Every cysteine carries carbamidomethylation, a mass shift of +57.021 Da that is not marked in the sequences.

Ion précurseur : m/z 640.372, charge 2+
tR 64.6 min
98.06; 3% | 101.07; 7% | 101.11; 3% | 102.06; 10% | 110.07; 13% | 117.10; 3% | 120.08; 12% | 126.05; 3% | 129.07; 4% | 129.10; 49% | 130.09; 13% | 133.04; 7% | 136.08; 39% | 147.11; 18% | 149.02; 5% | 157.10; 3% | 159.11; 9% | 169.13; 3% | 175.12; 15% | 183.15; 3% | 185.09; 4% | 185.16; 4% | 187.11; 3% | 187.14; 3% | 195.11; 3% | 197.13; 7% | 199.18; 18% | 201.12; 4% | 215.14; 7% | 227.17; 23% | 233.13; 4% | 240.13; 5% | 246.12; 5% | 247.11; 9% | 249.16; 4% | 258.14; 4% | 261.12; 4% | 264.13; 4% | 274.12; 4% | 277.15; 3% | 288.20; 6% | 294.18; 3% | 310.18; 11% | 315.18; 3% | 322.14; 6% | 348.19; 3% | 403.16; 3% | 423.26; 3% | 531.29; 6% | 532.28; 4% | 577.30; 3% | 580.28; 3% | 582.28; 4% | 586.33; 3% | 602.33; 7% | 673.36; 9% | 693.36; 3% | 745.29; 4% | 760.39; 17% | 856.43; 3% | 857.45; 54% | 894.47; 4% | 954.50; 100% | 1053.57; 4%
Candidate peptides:
- ILVPPSAASAPTR - confident, 99%
Formula: C57H98N16O17
Theoretical neutral mass: 1278.7296 Da
Measured neutral mass: 1278.729 Da
Identified fragments: 157.10 -> int PS-CO, 169.13 -> int VP-CO, 175.12 -> y_1, 185.09 -> int PS, 195.11 -> int PP, 197.13 -> int VP, 199.18 -> a_2, 227.17 -> b_2, 294.18 -> int VPP, 531.29 -> y_5, 602.33 -> y_6, 673.36 -> y_7, 760.39 -> y_8, 857.45 -> y_9, 954.50 -> y_10, 1053.57 -> y_11

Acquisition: Species of origin: Schistosoma mansoni. Enzymatic digestion was performed using trypsin.